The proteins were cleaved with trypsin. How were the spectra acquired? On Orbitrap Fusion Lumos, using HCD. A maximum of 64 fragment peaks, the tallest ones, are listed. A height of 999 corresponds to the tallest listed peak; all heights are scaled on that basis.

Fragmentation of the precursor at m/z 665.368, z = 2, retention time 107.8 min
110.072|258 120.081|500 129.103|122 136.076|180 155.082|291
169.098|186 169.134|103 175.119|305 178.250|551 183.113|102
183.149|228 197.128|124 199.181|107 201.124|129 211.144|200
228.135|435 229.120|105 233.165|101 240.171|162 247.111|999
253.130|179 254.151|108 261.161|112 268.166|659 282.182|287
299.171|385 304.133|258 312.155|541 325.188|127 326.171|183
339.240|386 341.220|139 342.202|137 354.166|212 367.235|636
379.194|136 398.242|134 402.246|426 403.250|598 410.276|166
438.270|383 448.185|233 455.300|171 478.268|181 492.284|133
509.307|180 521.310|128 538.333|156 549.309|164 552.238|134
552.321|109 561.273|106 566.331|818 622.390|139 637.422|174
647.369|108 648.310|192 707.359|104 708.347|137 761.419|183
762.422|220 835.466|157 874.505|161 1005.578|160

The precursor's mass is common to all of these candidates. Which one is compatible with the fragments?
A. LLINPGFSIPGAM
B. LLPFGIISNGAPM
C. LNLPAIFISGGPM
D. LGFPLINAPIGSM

Selected: C, LNLPAIFISGGPM. Counting the matched b and y ions gives 0 for A, 1 for B, 10 for C and 0 for D.

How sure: confident
Labelled peaks:
ion	m/z
Imm-F	120.081
b_2	228.135
y_2	247.111
int(LPA)	282.182
y_3	304.133
int(NLP)	325.188
b_3	341.220
a_4	410.276
b_4	438.270
y_5	448.185
b_5-NH3	492.284
b_5	509.307
y_6	561.273
b_6	622.390
y_7	708.347